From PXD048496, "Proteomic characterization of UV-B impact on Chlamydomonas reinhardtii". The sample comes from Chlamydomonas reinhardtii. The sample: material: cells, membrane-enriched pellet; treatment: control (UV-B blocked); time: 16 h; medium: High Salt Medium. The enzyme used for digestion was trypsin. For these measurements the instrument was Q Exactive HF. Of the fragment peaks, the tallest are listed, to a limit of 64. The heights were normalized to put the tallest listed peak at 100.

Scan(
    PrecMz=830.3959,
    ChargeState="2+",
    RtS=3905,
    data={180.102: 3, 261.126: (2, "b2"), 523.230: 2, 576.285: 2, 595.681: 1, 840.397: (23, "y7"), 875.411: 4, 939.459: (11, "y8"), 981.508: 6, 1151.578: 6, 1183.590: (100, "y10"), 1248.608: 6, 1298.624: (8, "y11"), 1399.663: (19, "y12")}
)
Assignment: IM[Oxidation]TDPFVGSLTFC[Carbamidomethyl]R (prob. 90%)
Modified residues: oxidation on M2 and carbamidomethylation on C13
Elemental formula: C73H114N18O22S2
Monoisotopic mass: 1658.7797 Da
Error: -1.4 ppm
Explained intensity: 85%
Backbone bonds with an ion: 5 of 13
From protein: Elongation factor G, chloroplastic (CHLRE_02g076250v5, A0A2K3E076)
Taxon: Chlamydomonas reinhardtii
Precursor neutral mass: 1658.777 Da
Order not fixed by the main ion series: I1-M2, P5-F6, G8-R14